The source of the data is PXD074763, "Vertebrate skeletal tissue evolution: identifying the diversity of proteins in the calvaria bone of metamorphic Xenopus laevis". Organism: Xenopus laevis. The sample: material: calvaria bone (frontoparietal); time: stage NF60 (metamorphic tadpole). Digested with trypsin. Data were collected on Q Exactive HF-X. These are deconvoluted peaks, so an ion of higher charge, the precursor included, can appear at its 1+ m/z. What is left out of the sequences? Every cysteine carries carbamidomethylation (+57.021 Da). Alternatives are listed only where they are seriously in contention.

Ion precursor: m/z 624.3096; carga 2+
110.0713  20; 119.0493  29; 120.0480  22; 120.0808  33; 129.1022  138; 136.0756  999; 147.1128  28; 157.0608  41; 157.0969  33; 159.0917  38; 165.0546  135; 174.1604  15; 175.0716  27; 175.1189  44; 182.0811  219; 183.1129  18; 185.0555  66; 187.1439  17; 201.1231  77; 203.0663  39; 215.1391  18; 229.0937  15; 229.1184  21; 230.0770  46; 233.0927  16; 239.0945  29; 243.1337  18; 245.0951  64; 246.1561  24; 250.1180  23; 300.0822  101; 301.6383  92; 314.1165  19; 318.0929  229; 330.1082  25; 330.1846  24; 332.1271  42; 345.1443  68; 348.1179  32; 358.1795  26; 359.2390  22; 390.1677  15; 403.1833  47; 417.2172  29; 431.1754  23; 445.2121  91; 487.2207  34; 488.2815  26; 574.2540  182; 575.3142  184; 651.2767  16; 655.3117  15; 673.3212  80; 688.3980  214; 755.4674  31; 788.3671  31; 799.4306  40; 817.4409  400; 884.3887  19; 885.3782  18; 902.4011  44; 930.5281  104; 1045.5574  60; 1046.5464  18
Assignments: y1 (175.1189), y2 (246.1561), y3 (359.2390), y4 (488.2815), y5 (575.3142), y6 (688.3980), y7 (817.4409), y8 (930.5281), y9 (1045.5574), b2 (203.0663), b3 (318.0929), b4 (431.1754), y7-H2O (799.4306), b2-H2O (185.0555), b3-H2O (300.0822), a2 (175.0716), a4 (403.1833)
Assignment: N(+0.98)SDIELSEIAR [98%]
Modified residues: deamidation on N1
Molecular formula: C51H86N14O22
Calculated monoisotopic mass: 1246.6041 Da
Intensity explained: 35%
Observed mass: 1246.605 Da
Order taken from the database: N1-S2